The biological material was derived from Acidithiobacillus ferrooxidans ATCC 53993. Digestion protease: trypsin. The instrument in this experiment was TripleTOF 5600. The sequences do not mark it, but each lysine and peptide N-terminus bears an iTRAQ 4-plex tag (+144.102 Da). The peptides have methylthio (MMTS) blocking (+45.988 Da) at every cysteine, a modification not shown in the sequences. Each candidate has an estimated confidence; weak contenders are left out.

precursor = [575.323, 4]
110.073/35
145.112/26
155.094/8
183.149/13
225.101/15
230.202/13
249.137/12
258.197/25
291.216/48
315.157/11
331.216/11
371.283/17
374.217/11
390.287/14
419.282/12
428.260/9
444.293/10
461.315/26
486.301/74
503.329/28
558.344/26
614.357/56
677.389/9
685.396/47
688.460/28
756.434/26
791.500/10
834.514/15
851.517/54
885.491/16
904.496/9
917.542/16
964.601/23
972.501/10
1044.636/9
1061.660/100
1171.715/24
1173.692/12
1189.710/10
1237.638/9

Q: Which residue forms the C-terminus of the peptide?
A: Arginine (R)

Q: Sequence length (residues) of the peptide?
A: The peptide is 18 residues long.

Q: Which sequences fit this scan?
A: LIDQAAESHQPIYIAGKR 99%

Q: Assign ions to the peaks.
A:
ion	m/z
y5	688.460
y6	851.517
y7	964.601
y8	1061.660
y9	1189.710
b1	258.197
b2	371.283
b3	486.301
b4	614.357
b5	685.396
b6	756.434
b7	885.491
b8	972.501
b10	1237.638
y4-NH3	558.344
y8-NH3	1044.636
a1	230.202
imm H	110.073

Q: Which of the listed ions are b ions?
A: b1, b2, b3, b4, b5, b6, b7, b8 and b10.